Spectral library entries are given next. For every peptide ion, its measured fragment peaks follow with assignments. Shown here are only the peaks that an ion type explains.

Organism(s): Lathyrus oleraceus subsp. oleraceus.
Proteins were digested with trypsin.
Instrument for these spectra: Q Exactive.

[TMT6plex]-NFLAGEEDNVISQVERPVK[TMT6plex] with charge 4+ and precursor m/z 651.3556
120.081 23 immonium F
230.170 57 intact tag
258.108 4 AGE internal
311.171 7 ISQ-H2O internal
315.166 3 SQV internal
316.219 9 a1+
329.182 4 ISQ internal
344.213 46 b1+
376.275 34 y1+
463.283 28 a2+
475.343 4 y2+
491.282 100 b2+
572.397 55 y3+
576.370 15 a3+
604.365 89 b3+
647.409 5 a4+
675.403 58 b4+
711.472 11 y4-NH3+
732.424 41 b5+
833.473 13 a6+
839.528 5 y5-H2O+
861.465 31 b6+
990.510 5 b7+
1105.539 6 b8+
1153.688 3 y8-H2O+
1497.896 35 y11+
1595.900 5 y12-NH3+
1612.922 18 y12+
How sure: fairly high, 90%

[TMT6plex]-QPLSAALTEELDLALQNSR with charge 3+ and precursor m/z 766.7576
112.087 2 immonium R-NH3
157.133 6 AL-CO internal
158.092 5 y1-NH3+
175.119 10 y1+
185.128 5 AL internal
197.128 9 LT-H2O internal
201.123 3 LS internal
202.082 2 NS internal
203.102 7 TE-CO internal
213.087 7 TE-H2O internal
215.139 7 LT internal
229.118 7 LD internal
230.170 17 intact tag
231.097 15 TE internal
241.082 5 EE-H2O internal
242.150 3 LQ internal
243.108 2 QN internal
245.125 3 y2-NH3+
259.093 4 EE internal
262.151 6 y2+
298.177 2 PLS internal
300.155 5 DLA internal
330.233 7 a1+
342.130 3 TEE-H2O internal
342.201 2 LDL internal
358.228 42 b1+
360.139 4 TEE internal
376.194 7 y3+
440.249 2 PLSAA internal
487.226 4 y4-NH3+
504.252 13 y4+
540.372 8 a3+
568.365 14 b3+
600.311 4 y5-NH3+
617.336 27 y5+
637.387 34 b4-H2O+
655.398 37 b4+
671.345 2 y6-NH3+
688.374 27 y6+
698.440 4 a5+
708.423 31 b5-H2O+
709.411 2 b5-NH3+
726.435 53 b5+
769.478 6 a6+
784.434 2 y7-NH3+
797.472 100 b6+
801.457 31 y7+
882.564 3 a7+
910.556 22 b7+
916.483 25 y8+
993.593 12 b8-H2O+
1011.608 4 b8+
1029.568 11 y9+
1158.612 4 y10+
How sure: high, 99%